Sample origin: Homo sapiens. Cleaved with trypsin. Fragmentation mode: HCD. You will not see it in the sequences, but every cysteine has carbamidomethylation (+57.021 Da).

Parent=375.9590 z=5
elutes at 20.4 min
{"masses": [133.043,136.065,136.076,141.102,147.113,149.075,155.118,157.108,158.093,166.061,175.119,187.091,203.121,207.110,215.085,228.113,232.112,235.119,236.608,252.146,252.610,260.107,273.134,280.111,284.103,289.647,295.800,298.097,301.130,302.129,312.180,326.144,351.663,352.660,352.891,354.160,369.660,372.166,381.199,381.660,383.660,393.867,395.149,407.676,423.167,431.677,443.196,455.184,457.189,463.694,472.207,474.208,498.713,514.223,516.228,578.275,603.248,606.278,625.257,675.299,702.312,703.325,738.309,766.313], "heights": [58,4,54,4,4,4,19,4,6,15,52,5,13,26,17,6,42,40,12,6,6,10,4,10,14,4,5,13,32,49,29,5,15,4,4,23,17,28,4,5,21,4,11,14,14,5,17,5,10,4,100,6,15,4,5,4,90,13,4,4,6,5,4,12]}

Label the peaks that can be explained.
{"175.119": "y1", "312.180": "y2", "472.207": "y3", "236.608": "y3^2+", "603.248": "y4", "302.129": "y4^2+", "702.312": "y5", "351.663": "y5^2+", "431.677": "y6^2+", "372.166": "b3", "606.278": "b5", "766.313": "b6", "383.660": "b6^2+", "457.189": "b7^2+", "157.108": "y1-H2O", "158.093": "y1-NH3", "455.184": "y3-NH3", "423.167": "y6-NH3^2+", "354.160": "b3-H2O", "498.713": "b8-H2O^2+", "207.110": "a2", "738.309": "a6", "232.112": "internal-CV-CO", "235.119": "internal-HP", "260.107": "internal-CV", "273.134": "internal-YH-CO", "298.097": "internal-HC", "301.130": "internal-YH", "395.149": "internal-PHC", "133.043": "immonium C(cam)", "136.076": "immonium Y"}

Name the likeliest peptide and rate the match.
AYHPHCFTCVMCHR
Est. probability: 99%
Close rivals: nothing close

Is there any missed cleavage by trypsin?
None.

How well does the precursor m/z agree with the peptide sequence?
The calculated m/z is 375.9590, so the error is 0.0 ppm.

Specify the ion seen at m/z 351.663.
The identity of the m/z 351.663 peak is y5^2+: the last 5 residues (VMCHR), charge 2+.

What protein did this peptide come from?
Lipoma-preferred partner (LPP, Q93052), residues 494 to 507.